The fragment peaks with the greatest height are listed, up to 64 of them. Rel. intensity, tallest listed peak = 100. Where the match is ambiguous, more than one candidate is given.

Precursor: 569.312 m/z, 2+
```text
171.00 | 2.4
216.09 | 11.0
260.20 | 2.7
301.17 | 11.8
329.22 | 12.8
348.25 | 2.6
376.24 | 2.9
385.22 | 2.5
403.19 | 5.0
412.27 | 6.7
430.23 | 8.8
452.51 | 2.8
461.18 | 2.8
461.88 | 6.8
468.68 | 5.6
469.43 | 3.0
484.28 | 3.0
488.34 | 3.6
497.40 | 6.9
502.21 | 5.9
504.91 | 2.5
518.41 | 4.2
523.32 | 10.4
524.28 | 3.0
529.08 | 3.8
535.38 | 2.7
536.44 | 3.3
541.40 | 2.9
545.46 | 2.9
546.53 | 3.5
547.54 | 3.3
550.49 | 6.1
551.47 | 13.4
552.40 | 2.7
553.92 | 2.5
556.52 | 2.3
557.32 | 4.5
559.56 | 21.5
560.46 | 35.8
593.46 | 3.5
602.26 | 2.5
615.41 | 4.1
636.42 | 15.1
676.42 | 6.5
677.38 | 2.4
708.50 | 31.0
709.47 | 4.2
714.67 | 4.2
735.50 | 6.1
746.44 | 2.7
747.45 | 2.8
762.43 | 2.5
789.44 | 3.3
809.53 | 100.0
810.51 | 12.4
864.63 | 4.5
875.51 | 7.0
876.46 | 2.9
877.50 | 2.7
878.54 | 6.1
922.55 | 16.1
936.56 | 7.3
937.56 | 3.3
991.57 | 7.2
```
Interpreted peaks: {"y_2 +IK": 260.20, "y_4 +YI": 536.44, "y_5 +G": 593.46, "y_6 +N[+0.9840]": 708.50, "y_7 +T": 809.53, "y_8 +I": 922.55, "b_3 +SGA": 216.09, "b_4 +I": 329.22, "b_5 +T": 430.23, "b_7 +N[+0.9840]G": 602.26, "b_9 +YI": 878.54, "b_10 +I": 991.57, "y_4-H2O": 518.41, "b_5-H2O": 412.27, "b_8-H2O": 747.45, "a_4": 301.17, "precursor-H2O²⁺": 560.46, "y_6 isotope": 709.47, "y_7 isotope": 810.51}
Rank 1: SGAITN[+0.9840]GYIIK
Match confidence: 0.99
Alternative assignments: none
Mods: deamidation on N6 | Chemical formula: C51H84N12O17 | Cleavages seen: 7 of 10 | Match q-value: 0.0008 | Protein: Exopolysaccharide biosynthesis protein EpsI, predicted pyruvyl transferase (SAMN02745229_03771, A0A1M6ERG2) | Position in protein: 556-566 | Taxon: Butyrivibrio fibrisolvens

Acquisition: Cell pellets sonicated, proteins separated by SDS-PAGE with in-gel digestion, or S-Trap plus basic pH reversed-phase fractionation for pairwise pellets; supernatants enriched with StrataClean beads then gel. C18 nanoLC, CID data-dependent MS/MS on LTQ Orbitrap, Velos Pro or Elite. The protease used was trypsin. Fragmentation by CID. Expect fragment mass errors of up to 0.5 m/z.